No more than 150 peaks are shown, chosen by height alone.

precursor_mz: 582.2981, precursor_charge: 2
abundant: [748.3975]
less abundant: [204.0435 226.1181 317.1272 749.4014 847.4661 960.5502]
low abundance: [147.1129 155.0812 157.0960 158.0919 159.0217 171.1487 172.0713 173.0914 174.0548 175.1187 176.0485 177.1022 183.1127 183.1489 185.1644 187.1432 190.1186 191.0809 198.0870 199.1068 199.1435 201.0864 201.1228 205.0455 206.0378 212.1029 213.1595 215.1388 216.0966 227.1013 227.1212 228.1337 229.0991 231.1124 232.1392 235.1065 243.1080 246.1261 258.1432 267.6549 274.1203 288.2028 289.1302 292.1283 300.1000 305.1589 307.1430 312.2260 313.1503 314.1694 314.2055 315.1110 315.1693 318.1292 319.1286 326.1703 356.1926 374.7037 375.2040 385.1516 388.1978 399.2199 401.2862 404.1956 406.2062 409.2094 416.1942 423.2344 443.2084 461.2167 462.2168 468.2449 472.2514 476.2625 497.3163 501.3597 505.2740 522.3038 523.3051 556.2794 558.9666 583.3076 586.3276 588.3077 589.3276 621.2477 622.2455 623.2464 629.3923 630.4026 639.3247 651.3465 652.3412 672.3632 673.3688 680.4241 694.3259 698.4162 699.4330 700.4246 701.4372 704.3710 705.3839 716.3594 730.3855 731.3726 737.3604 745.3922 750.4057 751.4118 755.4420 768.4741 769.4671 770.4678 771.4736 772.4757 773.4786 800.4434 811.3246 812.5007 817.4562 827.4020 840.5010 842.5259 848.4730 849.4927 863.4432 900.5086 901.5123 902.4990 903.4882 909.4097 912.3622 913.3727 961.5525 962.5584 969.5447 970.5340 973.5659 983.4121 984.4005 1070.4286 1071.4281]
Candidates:
1. (+43.01)-C(+57.02)LVPEVTFR 99%
PTMs: carbamylation on the N-terminus and carbamidomethylation on C1
Molecular formula: C51H82N14O15S
Explained intensity: 71%
Backbone bonds with an ion: 7 of 8
From protein: Enhancer of mRNA-decapping protein 3 (EDC3, Q96F86)
Position in protein: 47-55
Protein's organism: Homo sapiens
Residues whose order the peaks leave open: T7-F8
Marked peaks: 158.0919 [y1-NH3] | 175.1187 [y1] | 176.0485 [a1] | 183.1127 [int. VT-H2O] | 185.1644 [int. LV-CO] | 199.1068 [int. PE-CO] | 201.1228 [int. VT] | 204.0435 [b1] | 205.0455 [b1 iso1] | 213.1595 [int. LV] | 227.1013 [int. PE] | 289.1302 [a2] | 305.1589 [y2-NH3] | 317.1272 [b2] | 318.1292 [b2 iso1] | 326.1703 [int. VPE] | 374.7037 [y6²⁺] | 375.2040 [y6²⁺ iso1] | 388.1978 [a3] | 406.2062 [y3-NH3] | 416.1942 [b3] | 423.2344 [y3] | 505.2740 [y4-NH3] | 522.3038 [y4] | 523.3051 [y4 iso1] | 651.3465 [y5] | 730.3855 [y6-H2O] | 731.3726 [y6-NH3] | 748.3975 [y6] | 749.4014 [y6 iso1] | 750.4057 [y6 iso2] | 751.4118 [y6 iso3] | 847.4661 [y7] | 848.4730 [y7 iso1] | 960.5502 [y8] | 961.5525 [y8 iso1] | 962.5584 [y8 iso2]

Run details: Material from Homo sapiens was analysed. Sample details: strain: NB4; material: cells; medium: RPMI-1640; method: label-free nanoLC-MS/MS, Q Exactive, Top10 HCD. Proteolysis was carried out with trypsin. Precursors were fragmented using HCD.